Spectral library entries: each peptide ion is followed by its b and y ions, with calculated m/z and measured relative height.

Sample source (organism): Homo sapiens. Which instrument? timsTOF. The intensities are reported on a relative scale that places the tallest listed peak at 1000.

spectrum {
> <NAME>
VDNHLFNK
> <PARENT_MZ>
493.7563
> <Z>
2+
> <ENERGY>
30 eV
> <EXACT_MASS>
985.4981
Product m/z	Abundance	Ion
261.156	947	y2+
408.224	756	y3+
466.204	626	b4+
521.308	489	y4+
579.289	1000	b5+
658.367	534	y5+
726.357	496	b6+
772.410	718	y6+
840.400	298	b7+
887.437	336	y7+
}

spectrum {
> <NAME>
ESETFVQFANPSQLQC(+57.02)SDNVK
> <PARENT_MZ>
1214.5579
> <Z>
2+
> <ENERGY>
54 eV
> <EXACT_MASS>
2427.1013
Product m/z	Abundance	Ion
447.172	1000	b4+
693.309	500	b6+
722.314	629	y6+
821.368	963	b7+
963.456	167	y8+
1091.515	926	y9+
1178.547	370	y10+
1275.600	1000	y11+
}

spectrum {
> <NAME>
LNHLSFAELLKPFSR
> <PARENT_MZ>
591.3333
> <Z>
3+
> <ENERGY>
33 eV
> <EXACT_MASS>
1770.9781
Product m/z	Abundance	Ion
262.151	696	y2+
365.193	593	b3+
392.211	437	b7++
478.277	519	b4+
506.272	1000	y4+
530.811	578	y9++
604.345	430	y10++
634.367	296	y5+
704.403	452	y12++
712.378	304	b6+
747.451	348	y6+
772.933	459	y13++
783.415	489	b7+
912.457	422	b8+
1025.542	541	b9+
1060.615	437	y9+
1138.625	363	b10+
}

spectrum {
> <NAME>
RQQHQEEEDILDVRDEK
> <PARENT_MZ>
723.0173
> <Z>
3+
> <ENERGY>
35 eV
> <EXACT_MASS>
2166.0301
Product m/z	Abundance	Ion
404.196	863	b6++
468.718	693	b7++
590.753	395	b9++
616.312	621	y10++
646.352	331	y5+
647.295	702	b10++
678.343	653	b5+
703.837	564	b11++
761.379	1000	y6+
874.463	290	y7+
1010.970	258	b16++
}

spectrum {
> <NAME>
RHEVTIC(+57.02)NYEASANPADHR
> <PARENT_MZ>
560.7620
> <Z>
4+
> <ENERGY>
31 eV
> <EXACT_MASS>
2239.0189
Product m/z	Abundance	Ion
294.167	418	b2+
312.167	559	b5++
312.178	159	y2+
423.210	800	b3+
427.205	518	y3+
434.207	188	y8++
448.724	506	b7++
469.726	512	y9++
498.242	418	y4+
505.745	235	b8++
522.278	600	b4+
595.295	382	y5+
623.326	847	b5+
709.338	529	y6+
736.410	1000	b6+
752.815	518	y13++
780.375	282	y7+
867.407	583	y8+
896.441	53	b7+
907.418	177	b16++
938.444	200	y9+
1010.484	241	b8+
1230.550	218	y11+
}

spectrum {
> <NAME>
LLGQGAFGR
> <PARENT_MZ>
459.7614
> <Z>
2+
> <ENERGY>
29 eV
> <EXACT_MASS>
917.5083
Product m/z	Abundance	Ion
379.209	305	y3+
450.246	784	y4+
507.267	179	y5+
635.326	226	y6+
692.347	1000	y7+
805.432	205	y8+
}

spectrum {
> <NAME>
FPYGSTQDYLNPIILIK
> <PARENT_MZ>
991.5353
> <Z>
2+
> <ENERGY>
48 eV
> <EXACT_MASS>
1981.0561
Product m/z	Abundance	Ion
245.128	657	b2+
373.281	489	y3+
465.213	277	b4+
486.365	409	y4+
552.245	372	b5+
696.502	1000	y6+
781.352	438	b7+
810.545	365	y7+
923.629	168	y8+
1059.442	358	b9+
1201.719	328	y10+
1286.569	628	b11+
}